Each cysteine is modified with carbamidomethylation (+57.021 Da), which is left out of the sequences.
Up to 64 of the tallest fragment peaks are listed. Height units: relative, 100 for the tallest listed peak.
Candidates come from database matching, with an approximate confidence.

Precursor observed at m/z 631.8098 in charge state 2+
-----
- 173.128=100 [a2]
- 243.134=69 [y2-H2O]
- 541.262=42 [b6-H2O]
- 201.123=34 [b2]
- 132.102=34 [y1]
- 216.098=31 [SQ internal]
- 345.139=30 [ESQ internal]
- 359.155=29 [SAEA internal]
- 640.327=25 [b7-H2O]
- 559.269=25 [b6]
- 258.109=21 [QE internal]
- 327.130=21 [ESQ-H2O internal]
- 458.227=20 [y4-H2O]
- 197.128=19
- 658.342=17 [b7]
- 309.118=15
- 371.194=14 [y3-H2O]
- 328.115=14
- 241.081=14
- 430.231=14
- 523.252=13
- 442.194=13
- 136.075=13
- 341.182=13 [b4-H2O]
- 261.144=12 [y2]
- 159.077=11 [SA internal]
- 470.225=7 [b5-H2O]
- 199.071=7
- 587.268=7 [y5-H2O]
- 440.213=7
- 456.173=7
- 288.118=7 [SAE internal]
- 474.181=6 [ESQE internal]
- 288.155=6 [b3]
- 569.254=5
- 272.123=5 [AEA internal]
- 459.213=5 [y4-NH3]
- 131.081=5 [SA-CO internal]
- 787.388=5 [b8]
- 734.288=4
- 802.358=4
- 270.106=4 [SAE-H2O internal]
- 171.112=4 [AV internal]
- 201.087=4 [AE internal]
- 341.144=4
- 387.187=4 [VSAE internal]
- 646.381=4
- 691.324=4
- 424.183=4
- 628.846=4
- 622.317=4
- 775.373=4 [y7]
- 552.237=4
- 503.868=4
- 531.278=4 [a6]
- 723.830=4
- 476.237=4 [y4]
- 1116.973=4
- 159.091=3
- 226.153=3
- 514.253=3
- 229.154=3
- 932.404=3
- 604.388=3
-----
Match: TVSAEAVESQEL
Assignment confidence: confident
Next best: none close
PTMs: none
Chemical formula: C52H87N13O23
Calculated monoisotopic mass: 1261.6038 Da
Precursor mass error: +1.0 ppm
Bonds covered: 8 of 11
Taxon: Bos taurus
Residues the ladder does not order: T1-V2, A4-E5, S9-Q10

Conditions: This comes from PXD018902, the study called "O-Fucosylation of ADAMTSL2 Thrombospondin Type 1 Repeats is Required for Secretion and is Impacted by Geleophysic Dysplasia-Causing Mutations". The sample material stems from Mus musculus. The sample: strain: HEK293T (expression host); material: purified recombinant ADAMTSL2-Myc-6xHis protein. Protein digestion was performed with chymotrypsin. Precursors were fragmented using HCD; instrument: Q Exactive.